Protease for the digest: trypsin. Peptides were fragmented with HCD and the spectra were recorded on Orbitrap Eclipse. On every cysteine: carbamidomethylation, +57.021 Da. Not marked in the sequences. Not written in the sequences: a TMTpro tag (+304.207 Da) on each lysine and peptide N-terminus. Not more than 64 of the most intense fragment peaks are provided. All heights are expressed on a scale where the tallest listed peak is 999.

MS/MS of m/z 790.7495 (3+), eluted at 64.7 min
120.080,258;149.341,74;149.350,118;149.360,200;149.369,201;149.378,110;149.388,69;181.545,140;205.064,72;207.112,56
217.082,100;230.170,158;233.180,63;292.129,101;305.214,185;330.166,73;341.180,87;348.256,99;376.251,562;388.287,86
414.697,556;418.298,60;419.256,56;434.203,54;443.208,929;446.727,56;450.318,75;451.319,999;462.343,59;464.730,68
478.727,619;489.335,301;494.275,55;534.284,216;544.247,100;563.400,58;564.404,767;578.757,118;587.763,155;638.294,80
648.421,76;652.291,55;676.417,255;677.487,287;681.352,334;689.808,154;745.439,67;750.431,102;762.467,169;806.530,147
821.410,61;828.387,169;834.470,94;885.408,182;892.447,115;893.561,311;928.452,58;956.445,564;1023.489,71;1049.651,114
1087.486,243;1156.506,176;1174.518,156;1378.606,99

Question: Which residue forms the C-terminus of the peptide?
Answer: It is lysine (K).

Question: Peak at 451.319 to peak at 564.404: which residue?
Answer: The spacing of 113.085 matches leucine or isoleucine (L/I), whose residue mass is 113.084.

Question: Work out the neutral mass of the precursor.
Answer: It comes to 2369.227 Da, via (m/z − 1.00728) × 3.

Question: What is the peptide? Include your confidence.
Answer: NDFM(ox)GAMSFGVSELLK
Est. probability: 99%

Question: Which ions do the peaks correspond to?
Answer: y1 at 451.319, y2 at 564.404, y3 at 677.487, y4 at 806.530, y5 at 893.561, y7 at 1049.651, b1 at 419.256, b2 at 534.284, b3 at 681.352, b4 at 828.387, b5 at 885.408, b6 at 956.445, b7 at 1087.486, b8 at 1174.518, b10 at 1378.606, b5-64 at 821.410, b6-64 at 892.447, b7-64 at 1023.489, b8-18 at 1156.506, a6 at 928.452, internal-M(ox)G at 205.064, internal-SE at 217.082, internal-SFG at 292.129, internal-SEL at 330.166, F immonium at 120.080, cleaved tag at 305.214

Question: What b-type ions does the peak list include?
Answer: b1, b2, b3, b4, b5, b6, b7, b8 and b10.

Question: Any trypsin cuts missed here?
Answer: Zero missed sites.

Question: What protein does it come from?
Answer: Protein kinase C gamma type (Prkcg, P63318), residues 253 to 268.